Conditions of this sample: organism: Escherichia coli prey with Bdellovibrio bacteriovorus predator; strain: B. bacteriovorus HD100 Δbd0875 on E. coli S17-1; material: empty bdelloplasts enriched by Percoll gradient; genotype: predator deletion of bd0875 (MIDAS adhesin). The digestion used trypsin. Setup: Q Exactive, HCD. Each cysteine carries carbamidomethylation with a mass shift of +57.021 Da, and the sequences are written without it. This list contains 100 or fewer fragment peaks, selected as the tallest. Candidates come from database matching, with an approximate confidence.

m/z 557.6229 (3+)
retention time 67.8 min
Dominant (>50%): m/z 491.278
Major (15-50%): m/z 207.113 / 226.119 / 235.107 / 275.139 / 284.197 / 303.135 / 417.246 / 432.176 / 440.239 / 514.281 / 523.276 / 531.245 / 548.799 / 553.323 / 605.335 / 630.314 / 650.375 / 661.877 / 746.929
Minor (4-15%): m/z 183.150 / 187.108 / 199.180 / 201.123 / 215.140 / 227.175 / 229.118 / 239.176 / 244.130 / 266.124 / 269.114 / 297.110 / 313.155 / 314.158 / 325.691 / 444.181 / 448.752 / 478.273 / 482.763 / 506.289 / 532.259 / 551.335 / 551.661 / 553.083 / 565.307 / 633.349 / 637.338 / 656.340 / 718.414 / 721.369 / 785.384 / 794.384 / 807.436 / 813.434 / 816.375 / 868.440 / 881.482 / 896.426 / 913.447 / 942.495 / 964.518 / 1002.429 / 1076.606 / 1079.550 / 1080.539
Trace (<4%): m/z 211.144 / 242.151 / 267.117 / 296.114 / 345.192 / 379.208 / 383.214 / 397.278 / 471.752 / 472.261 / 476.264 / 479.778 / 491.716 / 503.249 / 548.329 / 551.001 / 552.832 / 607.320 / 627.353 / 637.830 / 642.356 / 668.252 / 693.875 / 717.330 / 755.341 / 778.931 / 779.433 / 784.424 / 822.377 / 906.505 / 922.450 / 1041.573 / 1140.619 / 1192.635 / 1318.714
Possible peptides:
1) (+26.02)-FEEVVVEYPIGHAR, 0.90
Mods: an acetaldehyde adduct on the N-terminus; Precursor mass error: +0.3 ppm
Interpreted peaks:
mz,ion
383.214,y3 +HAR
440.239,y4 +G
553.323,y5 +I
650.375,y6 +P
325.691,y6++
813.434,y7 +Y
942.495,y8 +E
471.752,y8++
1140.619,y10 +VV
303.135,b2 +(+26.02)-FE
432.176,b3 +E
531.245,b4 +V
630.314,b5 +V
633.349,y6-NH3
275.139,a2
503.249,a4
266.124,internal GHA
379.208,internal IGHA
476.264,internal PIGHA